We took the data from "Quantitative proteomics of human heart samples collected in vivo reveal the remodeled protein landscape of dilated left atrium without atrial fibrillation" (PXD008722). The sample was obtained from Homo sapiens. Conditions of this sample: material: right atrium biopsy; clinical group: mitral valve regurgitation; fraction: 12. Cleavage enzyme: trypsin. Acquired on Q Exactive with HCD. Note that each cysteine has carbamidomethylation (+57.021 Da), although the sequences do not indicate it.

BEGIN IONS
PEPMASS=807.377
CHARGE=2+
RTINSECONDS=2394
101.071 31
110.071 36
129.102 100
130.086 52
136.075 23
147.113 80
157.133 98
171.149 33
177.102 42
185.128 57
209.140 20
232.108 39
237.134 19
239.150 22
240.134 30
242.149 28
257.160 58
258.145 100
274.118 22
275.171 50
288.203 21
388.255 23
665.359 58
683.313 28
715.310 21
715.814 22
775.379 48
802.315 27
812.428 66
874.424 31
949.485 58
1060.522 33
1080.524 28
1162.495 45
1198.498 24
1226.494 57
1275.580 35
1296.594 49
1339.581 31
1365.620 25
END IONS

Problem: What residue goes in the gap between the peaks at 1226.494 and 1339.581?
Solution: The spacing of 113.087 matches leucine or isoleucine (L/I), whose residue mass is 113.084.

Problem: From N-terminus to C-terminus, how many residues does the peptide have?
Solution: Residue count: 14.

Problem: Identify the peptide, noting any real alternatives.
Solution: ALSN[+0.9840]M[+15.9949]MHFGGYIQK [probable]

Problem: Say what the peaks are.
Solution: [(101.071, "Imm-Q"), (110.071, "Imm-H"), (129.102, "y1-18"), (130.086, "y1-17"), (136.075, "Imm-Y"), (147.113, "y1"), (157.133, "a2"), (185.128, "b2"), (242.149, "internal-IQ"), (257.160, "y2-18"), (258.145, "y2-17"), (275.171, "y2"), (388.255, "y3"), (665.359, "y6"), (683.313, "y12-64^2+"), (715.310, "y12^2+"), (715.814, "y12^2+ iso1"), (775.379, "p-64^2+"), (802.315, "b7"), (812.428, "y7"), (949.485, "y8"), (1080.524, "y9"), (1162.495, "b11-64"), (1198.498, "a11"), (1226.494, "b11"), (1275.580, "b12-64"), (1339.581, "b12"), (1365.620, "y12-64")]

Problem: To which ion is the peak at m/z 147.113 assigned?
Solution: The ion at m/z 147.113 is y1, corresponding to the last residue (K), charge 1+.